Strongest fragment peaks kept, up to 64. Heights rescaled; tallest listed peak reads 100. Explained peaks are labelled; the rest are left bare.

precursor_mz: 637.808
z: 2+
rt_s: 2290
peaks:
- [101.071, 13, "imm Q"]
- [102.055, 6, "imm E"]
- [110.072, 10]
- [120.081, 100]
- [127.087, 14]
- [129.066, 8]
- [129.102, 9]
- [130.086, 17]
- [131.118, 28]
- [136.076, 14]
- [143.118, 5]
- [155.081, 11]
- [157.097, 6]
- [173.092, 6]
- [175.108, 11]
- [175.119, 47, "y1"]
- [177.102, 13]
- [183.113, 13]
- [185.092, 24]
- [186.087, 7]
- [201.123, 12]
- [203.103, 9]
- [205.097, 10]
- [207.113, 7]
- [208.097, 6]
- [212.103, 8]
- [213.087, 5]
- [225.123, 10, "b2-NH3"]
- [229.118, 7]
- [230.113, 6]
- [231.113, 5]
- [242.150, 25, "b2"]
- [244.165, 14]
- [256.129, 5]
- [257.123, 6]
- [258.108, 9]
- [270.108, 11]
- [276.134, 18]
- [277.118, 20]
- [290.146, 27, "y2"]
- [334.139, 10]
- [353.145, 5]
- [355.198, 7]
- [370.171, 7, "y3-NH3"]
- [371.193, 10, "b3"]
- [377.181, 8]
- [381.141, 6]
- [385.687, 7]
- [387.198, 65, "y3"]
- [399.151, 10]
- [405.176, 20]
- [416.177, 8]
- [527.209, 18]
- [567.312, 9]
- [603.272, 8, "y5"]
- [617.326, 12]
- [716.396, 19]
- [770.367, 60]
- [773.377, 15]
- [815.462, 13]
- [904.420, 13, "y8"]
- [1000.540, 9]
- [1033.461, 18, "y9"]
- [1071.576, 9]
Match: LQEMGITDPDR (prob. 99%)
PTMs: none
Molecular formula: C52H87N15O20S
Calculated mass: 1273.5973 Da
Explained intensity: 26%
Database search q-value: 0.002
Source protein: D-fructose 1,6-bisphosphatase class 2/sedoheptulose 1,7-bisphosphatase (Synpcc7942_0505, Q31QY2)
Position in protein: 267-277

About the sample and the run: In terms of species, the sample is from Synechococcus elongatus PCC 7942 = FACHB-805. The sample: strain: PCC 7942; material: isolated thylakoid membranes; genotype: wild type; medium: BG11; treatment: growth light (40 µmol photons m-2 s-1); time: 14 days. Peptides were generated by digestion with trypsin. Analysis was carried out on Q Exactive.